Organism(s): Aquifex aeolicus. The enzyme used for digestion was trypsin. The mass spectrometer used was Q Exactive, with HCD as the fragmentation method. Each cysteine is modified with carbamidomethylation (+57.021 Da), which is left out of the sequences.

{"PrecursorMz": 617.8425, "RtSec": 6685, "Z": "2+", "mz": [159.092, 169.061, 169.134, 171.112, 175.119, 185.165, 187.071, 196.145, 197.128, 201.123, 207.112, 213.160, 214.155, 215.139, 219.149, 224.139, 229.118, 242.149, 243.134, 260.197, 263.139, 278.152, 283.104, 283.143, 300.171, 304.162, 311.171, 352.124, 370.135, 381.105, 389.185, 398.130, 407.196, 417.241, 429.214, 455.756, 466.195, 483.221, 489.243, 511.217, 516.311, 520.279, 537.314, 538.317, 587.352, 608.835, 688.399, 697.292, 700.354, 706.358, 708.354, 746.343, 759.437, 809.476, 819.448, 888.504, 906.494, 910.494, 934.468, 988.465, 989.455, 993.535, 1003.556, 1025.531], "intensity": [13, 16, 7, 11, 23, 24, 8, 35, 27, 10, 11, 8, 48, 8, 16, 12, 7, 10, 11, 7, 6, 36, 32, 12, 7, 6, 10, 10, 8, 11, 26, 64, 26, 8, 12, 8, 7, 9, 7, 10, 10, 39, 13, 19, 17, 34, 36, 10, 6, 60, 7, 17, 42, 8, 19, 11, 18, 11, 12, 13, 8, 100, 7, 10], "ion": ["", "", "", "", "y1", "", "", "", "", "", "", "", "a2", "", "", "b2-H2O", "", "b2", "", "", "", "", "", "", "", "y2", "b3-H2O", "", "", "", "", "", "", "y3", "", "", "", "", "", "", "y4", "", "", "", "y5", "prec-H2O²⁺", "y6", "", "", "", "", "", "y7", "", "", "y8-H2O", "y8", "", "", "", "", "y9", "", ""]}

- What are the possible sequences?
  QISFATAVLER 99%
Probable co-eluting peptide: EGNDLWLEMK (2+, m/z 617.79): b2 = 187.071; y2 = 278.152; y3 = 407.196; y4 = 520.279; y5 = 706.358; y7 = 934.468